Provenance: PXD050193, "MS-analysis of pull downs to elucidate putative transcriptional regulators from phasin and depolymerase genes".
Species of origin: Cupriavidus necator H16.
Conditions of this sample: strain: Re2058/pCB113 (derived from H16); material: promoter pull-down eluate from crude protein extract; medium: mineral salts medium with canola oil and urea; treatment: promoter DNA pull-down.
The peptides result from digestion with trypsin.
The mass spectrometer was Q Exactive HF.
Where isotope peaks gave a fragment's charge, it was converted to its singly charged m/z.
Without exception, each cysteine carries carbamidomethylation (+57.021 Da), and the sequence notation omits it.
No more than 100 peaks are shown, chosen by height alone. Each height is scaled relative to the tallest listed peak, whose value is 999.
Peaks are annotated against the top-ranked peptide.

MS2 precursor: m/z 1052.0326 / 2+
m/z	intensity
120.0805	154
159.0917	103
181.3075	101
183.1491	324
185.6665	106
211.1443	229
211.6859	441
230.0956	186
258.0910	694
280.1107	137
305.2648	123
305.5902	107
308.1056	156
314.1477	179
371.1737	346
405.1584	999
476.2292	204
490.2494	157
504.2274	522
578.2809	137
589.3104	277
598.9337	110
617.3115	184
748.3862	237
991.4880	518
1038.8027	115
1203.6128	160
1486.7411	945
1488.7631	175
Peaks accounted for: 578.2809 = y5, 748.3862 = y7 +GI, 991.4880 = y9 +GW, 1203.6128 = y11 +LV, 1486.7411 = y14 +PDA, 211.1443 = b2 +IP, 371.1737 = b3 +C, 617.3115 = b5 +FV, 183.1491 = a2, 230.0956 = internal-PC-CO, 258.0910 = internal-PC, 280.1107 = internal-CF-CO, 308.1056 = internal-CF, 405.1584 = internal-PCF, 504.2274 = internal-PCFV, 120.0805 = imm F, 159.0917 = imm W
First choice: IPCFVPDALVGWGITNESK
Chance of being right: 0.90
Calculated monoisotopic mass: 2102.0507 Da
Intensity explained: 74%
Cleavages seen: 7 of 18
Protein match: Nitrous-oxide reductase (nosZ, Q59105)
Position in protein: 101-119
Observed mass: 2102.051 Da